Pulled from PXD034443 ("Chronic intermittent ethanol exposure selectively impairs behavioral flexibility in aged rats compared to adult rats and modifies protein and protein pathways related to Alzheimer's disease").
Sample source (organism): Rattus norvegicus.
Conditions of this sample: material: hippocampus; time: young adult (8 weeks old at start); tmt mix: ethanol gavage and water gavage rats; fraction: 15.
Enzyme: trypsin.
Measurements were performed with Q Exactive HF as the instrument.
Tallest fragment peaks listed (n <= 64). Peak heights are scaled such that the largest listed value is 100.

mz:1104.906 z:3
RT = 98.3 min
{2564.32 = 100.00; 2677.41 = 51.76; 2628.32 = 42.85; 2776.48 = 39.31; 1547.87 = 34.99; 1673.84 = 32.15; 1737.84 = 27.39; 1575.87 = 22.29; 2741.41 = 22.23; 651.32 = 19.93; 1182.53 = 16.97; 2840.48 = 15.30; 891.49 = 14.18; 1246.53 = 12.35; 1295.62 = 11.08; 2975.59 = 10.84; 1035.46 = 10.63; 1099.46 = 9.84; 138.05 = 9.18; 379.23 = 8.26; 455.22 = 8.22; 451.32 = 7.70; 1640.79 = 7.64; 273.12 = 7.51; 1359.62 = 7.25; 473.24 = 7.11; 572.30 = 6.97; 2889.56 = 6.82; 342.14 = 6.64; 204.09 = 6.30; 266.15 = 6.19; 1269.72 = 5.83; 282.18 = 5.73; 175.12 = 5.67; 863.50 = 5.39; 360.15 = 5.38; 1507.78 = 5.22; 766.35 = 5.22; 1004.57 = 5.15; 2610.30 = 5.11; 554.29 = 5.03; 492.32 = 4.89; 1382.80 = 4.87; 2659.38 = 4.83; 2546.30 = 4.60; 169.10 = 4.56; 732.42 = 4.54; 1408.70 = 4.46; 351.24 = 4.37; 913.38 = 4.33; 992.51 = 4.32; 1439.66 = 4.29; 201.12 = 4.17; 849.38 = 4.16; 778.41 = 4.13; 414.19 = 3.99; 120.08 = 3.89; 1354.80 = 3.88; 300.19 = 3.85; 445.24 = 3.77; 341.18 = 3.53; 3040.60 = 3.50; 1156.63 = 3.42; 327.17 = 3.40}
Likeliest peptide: SGQSLVLPC(cam)RPPIGLPPAIIFWM(ox)DNSFQR (98%)
Modified residues: carbamidomethylation on C9 and oxidation on M23
Formula: C151H234N40O40S2
Cleavages seen: 14 of 28
Neutral mass: 3311.696 Da
Fragment annotation: 120.08 -> imm F; 169.10 -> internal PA; 175.12 -> y1; 201.12 -> internal SL; 266.15 -> internal PPA; 273.12 -> b3; 282.18 -> internal PAI; 300.19 -> internal SLV; 342.14 -> b4-H2O; 360.15 -> b4; 379.23 -> internal LPPA; 414.19 -> internal PC(cam)R; 445.24 -> a5; 455.22 -> b5-H2O; 473.24 -> b5; 492.32 -> internal PPAII; 554.29 -> b6-H2O; 572.30 -> b6; 651.32 -> y5; 766.35 -> y6; 849.38 -> y7-CH4SO; 913.38 -> y7; 1035.46 -> y8-CH4SO; 1099.46 -> y8; 1182.53 -> y9-CH4SO; 1246.53 -> y9; 1295.62 -> y10-CH4SO; 1359.62 -> y10; 1408.70 -> y11-CH4SO; 1547.87 -> a15; 1575.87 -> b15; 1640.79 -> y13; 1673.84 -> y14-CH4SO; 1737.84 -> y14; 2564.32 -> y22-CH4SO; 2610.30 -> y22-H2O; 2628.32 -> y22; 2677.41 -> y23-CH4SO; 2741.41 -> y23; 2776.48 -> y24-CH4SO; 2840.48 -> y24; 2889.56 -> y25-CH4SO; 3040.60 -> y26